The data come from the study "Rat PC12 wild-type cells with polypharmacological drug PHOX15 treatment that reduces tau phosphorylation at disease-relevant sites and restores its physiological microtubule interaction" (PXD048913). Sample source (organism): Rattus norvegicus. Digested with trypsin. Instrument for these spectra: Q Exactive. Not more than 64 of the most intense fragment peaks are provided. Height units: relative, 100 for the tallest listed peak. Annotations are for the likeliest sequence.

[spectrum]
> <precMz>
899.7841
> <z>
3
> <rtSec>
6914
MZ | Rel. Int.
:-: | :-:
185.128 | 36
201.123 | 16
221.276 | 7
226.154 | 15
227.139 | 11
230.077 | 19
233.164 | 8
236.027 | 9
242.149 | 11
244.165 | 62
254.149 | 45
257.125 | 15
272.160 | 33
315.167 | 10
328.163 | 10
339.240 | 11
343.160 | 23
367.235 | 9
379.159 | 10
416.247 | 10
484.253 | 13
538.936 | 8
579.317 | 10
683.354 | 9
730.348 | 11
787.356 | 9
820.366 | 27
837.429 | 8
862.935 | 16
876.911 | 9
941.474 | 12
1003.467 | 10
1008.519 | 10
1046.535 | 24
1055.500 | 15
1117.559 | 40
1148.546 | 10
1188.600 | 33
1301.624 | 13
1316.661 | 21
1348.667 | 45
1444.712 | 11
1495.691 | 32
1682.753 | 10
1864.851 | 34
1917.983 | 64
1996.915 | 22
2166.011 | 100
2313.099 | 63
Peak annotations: 244.165 -> y2 +PK | 416.247 -> y4 +TA | 579.317 -> y5 +Y | 1301.624 -> y11 | 1495.691 -> y13 +GH | 876.911 -> y16²⁺ +ASV | 2166.011 -> y20 | 2313.099 -> y21 +F | 185.128 -> b2 +LA | 272.160 -> b3 +S | 226.154 -> y2-H2O | 227.139 -> y2-NH3 | 837.429 -> y7-NH3 | 1148.546 -> y21-NH3²⁺ | 254.149 -> b3-H2O | 367.235 -> b4-H2O | 201.123 -> int. SL | 315.167 -> int. ASVG
Putative peptide: LASLFGLDQASVGHGNEFFQYTAPK - very likely
PTMs: none
Precursor mass error: +2.6 ppm
Cleavages seen: 10 of 24
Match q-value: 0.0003
Source protein: peptidylprolyl isomerase (Fkbp15, A0A8I6A7U0)
Organism: Rattus norvegicus
Measured neutral mass: 2696.330 Da
Order not shown by the fragments: L1-A2, G6-Q9, A10-V12, G13-H14, G15-Q20, T22-A23, P24-K25